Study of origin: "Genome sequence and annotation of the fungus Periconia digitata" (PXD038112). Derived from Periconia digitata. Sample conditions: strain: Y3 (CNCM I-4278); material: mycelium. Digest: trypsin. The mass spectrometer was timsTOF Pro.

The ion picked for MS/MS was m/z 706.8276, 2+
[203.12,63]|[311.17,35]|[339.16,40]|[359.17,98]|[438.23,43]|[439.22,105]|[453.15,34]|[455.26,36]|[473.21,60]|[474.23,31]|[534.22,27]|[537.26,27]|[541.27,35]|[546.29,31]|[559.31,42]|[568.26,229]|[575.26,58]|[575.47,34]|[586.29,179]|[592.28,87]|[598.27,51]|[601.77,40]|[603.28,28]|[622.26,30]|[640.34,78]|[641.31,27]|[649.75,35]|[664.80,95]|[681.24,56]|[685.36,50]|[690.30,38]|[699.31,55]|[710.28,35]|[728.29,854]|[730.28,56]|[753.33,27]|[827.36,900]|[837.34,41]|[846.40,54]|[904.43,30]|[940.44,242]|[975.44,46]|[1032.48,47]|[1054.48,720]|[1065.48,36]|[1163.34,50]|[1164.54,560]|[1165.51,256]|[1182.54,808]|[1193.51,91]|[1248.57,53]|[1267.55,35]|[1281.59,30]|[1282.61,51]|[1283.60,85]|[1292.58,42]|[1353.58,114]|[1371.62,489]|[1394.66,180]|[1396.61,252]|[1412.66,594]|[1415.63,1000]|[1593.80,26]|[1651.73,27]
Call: MVQNLVC[Carbamidomethyl]EYEK (99%)
Modifications: carbamidomethylation on C7 | Molecular formula: C60H97N15O20S2 | Theoretical neutral mass: 1411.6476 Da | Precursor error: -4.9 ppm | Source protein: CRAL-TRIO domain-containing protein (PDIGIT_LOCUS12139, A0A9W4UQL7) | Residues: 154-164 | Organism: Periconia digitata | Measured neutral mass: 1411.641 Da
Explained peaks: 827.36 -> y6 | 728.29 -> y5 | 1182.54 -> y9 | 1054.48 -> y8 | 1164.54 -> y9-H2O | 1165.51 -> y9-NH3 | 940.44 -> y7 | 568.26 -> y4 | 586.29 -> b5 | 439.22 -> y3 | 359.17 -> b3 | 203.12 -> a2 | 473.21 -> b4 | 685.36 -> b6 | 455.26 -> int VQNL | 710.28 -> y5-H2O | 1281.59 -> y10 | 641.31 -> y10++